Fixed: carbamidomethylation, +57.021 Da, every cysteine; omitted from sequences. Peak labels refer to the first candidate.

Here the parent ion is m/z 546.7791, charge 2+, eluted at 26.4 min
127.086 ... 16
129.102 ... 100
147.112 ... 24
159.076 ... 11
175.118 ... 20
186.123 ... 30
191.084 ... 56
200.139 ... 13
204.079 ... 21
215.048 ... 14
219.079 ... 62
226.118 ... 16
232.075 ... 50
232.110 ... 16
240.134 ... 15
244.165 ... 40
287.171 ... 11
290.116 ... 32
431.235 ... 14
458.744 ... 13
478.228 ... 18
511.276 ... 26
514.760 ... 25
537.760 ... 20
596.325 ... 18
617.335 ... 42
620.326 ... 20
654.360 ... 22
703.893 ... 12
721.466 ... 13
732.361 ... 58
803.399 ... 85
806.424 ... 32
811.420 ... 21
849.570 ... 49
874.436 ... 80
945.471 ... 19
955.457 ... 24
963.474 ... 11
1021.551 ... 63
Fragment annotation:
147.112  y1
620.326  y6
806.424  y8
159.076  b2
129.102  y1-H2O
458.744  y9-H2O(2+)
Peptide call: TGQSVDSGTIK
Assignment confidence: 0.90
PTMs: none; Elemental formula: C44H77N13O19; Error: -2.0 ppm; Explained intensity: 16%; Bond coverage: 4 of 10; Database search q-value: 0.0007; Neutral mass: 1091.544 Da
Likely co-fragmented peptide: M(+15.99)AAADSVQQR, charge 2, m/z 546.76; its peaks: y1 175.118, b2 219.079, b3 290.116, y3 431.235, y5 617.335, y6 732.361, y7 803.399, y8 874.436, y9 945.471

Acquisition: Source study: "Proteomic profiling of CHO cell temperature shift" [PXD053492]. The sample was prepared from Cricetulus griseus. Recorded for this sample: strain: CHO-K1 (monoclonal antibody producing); material: cells; medium: SFM-II; treatment: temperature shift to 31 °C. Proteins were proteolysed with trypsin. Instrument = Orbitrap Eclipse; fragmentation = HCD.